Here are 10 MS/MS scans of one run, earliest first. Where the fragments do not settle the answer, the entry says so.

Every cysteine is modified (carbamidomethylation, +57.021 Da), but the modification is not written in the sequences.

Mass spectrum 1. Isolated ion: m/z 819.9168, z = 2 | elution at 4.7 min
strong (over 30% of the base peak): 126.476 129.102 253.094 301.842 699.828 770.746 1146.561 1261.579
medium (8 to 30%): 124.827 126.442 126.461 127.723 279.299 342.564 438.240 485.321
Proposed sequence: no confident match

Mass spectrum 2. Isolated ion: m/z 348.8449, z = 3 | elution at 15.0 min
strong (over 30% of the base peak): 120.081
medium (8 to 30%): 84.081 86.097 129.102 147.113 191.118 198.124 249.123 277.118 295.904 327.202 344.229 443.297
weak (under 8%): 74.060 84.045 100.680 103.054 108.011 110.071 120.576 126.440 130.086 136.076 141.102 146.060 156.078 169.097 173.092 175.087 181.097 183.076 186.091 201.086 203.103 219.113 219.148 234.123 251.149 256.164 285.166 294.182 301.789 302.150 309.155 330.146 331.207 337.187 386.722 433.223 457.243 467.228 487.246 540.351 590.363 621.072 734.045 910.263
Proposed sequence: none found

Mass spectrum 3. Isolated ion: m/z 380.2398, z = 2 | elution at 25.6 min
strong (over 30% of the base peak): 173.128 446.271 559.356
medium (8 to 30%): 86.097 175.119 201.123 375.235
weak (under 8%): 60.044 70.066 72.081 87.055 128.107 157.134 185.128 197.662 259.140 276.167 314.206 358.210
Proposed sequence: SLIGLTR [0.60]
Fragment matches: y1 at 175.119, y2 at 276.167, y4 at 446.271, y5 at 559.356, b2 at 201.123, b3 at 314.206, y2-NH3 at 259.140, a1 at 60.044, a2 at 173.128, L/I immonium at 86.097

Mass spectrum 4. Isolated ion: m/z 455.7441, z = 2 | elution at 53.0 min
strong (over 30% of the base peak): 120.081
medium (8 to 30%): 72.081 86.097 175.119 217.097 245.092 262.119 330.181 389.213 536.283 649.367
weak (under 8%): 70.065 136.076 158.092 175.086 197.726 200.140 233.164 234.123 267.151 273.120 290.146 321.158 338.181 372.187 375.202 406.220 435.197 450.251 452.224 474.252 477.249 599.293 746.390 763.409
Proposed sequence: none found

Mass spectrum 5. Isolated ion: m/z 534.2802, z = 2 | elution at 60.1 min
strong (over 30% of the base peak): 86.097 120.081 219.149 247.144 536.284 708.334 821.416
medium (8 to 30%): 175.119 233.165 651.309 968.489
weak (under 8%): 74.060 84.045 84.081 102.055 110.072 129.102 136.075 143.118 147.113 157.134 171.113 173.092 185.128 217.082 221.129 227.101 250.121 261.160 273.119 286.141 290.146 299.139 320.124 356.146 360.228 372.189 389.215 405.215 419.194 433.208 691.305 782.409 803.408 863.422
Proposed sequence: unknown

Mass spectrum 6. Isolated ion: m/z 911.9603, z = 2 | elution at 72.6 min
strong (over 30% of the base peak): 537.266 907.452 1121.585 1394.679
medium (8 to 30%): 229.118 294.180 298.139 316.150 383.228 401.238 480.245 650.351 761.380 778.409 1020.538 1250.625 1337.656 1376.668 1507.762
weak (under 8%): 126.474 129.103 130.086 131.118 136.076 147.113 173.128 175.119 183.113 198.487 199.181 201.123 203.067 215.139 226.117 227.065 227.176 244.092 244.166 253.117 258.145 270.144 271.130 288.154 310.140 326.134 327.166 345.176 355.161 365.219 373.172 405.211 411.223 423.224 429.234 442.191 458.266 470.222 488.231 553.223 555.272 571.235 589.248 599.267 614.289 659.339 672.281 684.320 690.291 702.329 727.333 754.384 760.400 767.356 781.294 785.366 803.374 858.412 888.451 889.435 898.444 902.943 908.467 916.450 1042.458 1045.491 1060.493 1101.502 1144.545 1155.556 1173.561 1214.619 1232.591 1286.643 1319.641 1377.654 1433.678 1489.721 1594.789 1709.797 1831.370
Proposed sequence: not identified

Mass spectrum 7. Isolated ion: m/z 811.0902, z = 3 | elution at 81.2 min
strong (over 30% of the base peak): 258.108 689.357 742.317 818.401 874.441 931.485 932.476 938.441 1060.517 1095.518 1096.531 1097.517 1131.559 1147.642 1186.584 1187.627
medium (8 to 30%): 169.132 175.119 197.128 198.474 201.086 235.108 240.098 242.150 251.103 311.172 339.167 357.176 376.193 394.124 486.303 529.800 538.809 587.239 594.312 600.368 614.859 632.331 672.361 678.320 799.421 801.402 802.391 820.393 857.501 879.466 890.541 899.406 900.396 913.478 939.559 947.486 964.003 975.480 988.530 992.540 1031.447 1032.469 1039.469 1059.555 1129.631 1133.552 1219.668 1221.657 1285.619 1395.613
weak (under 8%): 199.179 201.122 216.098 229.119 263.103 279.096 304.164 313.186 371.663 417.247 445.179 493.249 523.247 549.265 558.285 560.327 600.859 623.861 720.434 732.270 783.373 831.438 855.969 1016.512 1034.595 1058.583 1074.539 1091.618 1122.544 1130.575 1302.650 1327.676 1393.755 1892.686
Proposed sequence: unassigned

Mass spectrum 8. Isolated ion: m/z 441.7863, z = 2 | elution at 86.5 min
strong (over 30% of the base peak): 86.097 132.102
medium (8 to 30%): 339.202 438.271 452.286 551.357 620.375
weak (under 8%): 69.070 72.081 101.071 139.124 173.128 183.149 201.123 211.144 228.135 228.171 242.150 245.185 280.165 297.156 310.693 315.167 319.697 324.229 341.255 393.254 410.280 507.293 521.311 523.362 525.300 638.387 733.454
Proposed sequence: unknown

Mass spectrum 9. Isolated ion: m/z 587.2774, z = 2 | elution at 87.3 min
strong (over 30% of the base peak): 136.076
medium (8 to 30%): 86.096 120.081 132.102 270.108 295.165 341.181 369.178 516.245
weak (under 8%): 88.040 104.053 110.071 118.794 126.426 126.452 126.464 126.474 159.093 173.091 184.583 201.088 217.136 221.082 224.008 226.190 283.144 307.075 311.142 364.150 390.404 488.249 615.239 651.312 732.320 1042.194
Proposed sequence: no confident match

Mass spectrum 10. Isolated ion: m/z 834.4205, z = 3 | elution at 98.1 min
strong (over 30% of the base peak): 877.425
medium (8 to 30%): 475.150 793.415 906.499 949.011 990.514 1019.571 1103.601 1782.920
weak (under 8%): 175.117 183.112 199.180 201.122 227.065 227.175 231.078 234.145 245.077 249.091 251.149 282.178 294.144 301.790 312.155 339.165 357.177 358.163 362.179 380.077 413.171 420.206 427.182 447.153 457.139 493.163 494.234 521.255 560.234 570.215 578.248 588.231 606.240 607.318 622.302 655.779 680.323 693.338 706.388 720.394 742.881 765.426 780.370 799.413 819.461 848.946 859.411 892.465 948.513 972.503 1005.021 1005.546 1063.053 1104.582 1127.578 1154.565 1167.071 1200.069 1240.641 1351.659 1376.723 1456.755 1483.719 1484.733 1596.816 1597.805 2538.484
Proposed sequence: no confident match

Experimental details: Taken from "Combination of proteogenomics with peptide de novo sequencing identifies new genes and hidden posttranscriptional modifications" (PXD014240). This sample is of Sordaria macrospora origin. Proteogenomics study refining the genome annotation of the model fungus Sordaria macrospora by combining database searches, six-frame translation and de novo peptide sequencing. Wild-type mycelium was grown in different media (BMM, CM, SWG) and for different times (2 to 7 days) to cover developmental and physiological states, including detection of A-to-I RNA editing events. Sample conditions: strain: R19027 (wild type); genotype: wild type; genome: PRJNA391581; material: mycelium; time: 7 days; medium: BMM liquid medium; method: trypsin digestion, pH 8. The protein sample was treated with trypsin for digestion.